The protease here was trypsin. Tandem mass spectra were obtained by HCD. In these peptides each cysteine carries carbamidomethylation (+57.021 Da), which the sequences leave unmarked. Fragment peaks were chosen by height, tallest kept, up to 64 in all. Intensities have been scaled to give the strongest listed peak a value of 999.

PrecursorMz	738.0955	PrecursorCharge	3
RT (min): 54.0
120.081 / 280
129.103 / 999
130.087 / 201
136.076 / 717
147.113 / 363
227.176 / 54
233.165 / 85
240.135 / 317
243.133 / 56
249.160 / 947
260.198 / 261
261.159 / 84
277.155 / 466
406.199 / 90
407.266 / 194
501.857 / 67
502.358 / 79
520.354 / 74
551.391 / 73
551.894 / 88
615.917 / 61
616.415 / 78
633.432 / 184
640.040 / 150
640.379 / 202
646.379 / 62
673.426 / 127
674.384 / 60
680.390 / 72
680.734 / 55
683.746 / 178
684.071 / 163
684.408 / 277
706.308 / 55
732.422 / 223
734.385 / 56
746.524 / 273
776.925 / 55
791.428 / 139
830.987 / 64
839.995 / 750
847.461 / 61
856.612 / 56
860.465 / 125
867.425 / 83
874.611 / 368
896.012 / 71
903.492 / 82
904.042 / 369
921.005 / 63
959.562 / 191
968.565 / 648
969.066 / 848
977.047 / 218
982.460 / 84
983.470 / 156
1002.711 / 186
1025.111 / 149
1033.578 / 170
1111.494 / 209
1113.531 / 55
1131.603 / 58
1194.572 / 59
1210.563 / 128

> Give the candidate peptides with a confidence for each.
{"YLEKGFEDEVKKLLLFLK": "near certain, 99%"}

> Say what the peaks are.
m/z 147.113: y(1)
m/z 260.198: y(2)
m/z 407.266: y(3)
m/z 520.354: y(4)
m/z 633.432: y(5)
m/z 746.524: y(6)
m/z 874.611: y(7)
m/z 1002.711: y(8)
m/z 501.857: y(8)(2+)
m/z 551.391: y(9)(2+)
m/z 615.917: y(10)(2+)
m/z 673.426: y(11)(2+)
m/z 839.995: y(14)(2+)
m/z 904.042: y(15)(2+)
m/z 968.565: y(16)(2+)
m/z 1025.111: y(17)(2+)
m/z 277.155: b(2)
m/z 406.199: b(3)
m/z 867.425: b(7)
m/z 982.460: b(8)
m/z 1111.494: b(9)
m/z 1210.563: b(10)
m/z 977.047: b(16)(2+)
m/z 1033.578: b(17)(2+)
m/z 129.103: y(1)-18
m/z 130.087: y(1)-17
m/z 616.415: y(5)-17
m/z 830.987: y(14)-18(2+)
m/z 959.562: y(16)-18(2+)
m/z 249.160: a(2)
m/z 732.422: precursor-17(3+)
m/z 227.176: int LL
m/z 233.165: int LF-28
m/z 243.133: int LE
m/z 261.159: int LF
m/z 120.081: immonium F
m/z 136.076: immonium Y
m/z 502.358: y(8)(2+)+i
m/z 551.894: y(9)(2+)+i
m/z 969.066: y(16)(2+)+i

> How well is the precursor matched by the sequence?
+4.1 ppm, based on a calculated m/z of 738.0924.

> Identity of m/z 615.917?
m/z 615.917, ion y(10)(2+), the last 10 residues (EVKKLLLFLK), charge 2+.